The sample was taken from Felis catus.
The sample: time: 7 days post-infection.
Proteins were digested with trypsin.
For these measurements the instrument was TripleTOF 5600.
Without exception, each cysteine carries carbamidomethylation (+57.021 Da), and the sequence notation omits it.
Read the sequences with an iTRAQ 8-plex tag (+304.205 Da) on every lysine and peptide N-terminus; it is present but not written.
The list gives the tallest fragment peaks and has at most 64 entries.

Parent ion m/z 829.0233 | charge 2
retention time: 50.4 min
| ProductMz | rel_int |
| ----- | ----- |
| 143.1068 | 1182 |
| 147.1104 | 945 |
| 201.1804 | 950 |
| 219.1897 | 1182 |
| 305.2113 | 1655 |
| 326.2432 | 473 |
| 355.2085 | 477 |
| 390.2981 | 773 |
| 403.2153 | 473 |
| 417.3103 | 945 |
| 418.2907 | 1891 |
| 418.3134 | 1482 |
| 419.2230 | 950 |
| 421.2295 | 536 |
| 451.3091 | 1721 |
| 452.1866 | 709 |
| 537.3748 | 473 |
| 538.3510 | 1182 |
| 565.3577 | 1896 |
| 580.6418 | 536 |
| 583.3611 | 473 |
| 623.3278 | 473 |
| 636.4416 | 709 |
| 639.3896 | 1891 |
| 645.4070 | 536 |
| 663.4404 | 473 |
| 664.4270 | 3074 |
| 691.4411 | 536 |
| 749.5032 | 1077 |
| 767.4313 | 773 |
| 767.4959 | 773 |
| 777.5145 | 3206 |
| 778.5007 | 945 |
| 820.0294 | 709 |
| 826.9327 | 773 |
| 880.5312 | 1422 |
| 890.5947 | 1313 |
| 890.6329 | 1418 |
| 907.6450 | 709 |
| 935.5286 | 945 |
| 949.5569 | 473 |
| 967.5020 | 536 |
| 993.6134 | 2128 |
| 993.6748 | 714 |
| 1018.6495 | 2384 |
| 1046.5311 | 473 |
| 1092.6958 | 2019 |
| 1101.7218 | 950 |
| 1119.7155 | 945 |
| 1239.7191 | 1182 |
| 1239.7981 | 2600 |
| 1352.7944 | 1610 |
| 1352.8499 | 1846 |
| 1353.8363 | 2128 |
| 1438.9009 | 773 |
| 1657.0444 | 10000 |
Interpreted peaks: 451.3091 (y1 +K); 538.3510 (y2 +S); 639.3896 (y3 +T); 880.5312 (y5 +LQ); 993.6134 (y6 +L); 1092.6958 (y7 +V); 418.2907 (b1 +L); 565.3577 (b2 +F); 664.4270 (b3 +V); 777.5145 (b4 +L); 890.5947 (b5 +L); 1018.6495 (b6 +Q); 1119.7155 (b7 +T); 390.2981 (a1); 537.3748 (a2); 636.4416 (a3); 820.0294 (precursor-H2O++); 1657.0444 (precursor); 326.2432 (int. VLL); 305.2113 (tag ion)
Putative IDs:
  LFVLLQTSK [0.99]
Modifications: only the fixed ones
Precursor error: -6.9 ppm
Explained intensity: 54%
Protein's organism: Felis catus
Residues whose order the peaks leave open: none